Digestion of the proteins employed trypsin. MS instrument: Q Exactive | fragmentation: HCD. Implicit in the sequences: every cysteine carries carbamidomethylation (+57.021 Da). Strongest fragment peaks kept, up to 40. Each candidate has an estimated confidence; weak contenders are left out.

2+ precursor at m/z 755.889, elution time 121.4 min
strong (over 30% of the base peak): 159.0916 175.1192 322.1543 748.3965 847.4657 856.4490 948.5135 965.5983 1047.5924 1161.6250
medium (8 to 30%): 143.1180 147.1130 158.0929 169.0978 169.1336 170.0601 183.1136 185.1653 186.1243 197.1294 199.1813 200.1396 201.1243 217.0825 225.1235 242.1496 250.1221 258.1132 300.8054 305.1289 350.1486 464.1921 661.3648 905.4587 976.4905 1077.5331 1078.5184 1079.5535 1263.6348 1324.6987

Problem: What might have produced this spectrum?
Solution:
1. WYNVTVSPFIER [0.99]

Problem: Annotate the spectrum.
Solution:
158.09 y1-NH3
159.09 immonium W
175.12 y1
183.11 internal VT-H2O
201.12 internal VT
322.15 a2
350.15 b2
464.19 b3
661.36 y5
748.40 y6
847.47 y7
948.51 y8
1047.59 y9
1161.63 y10
1324.70 y11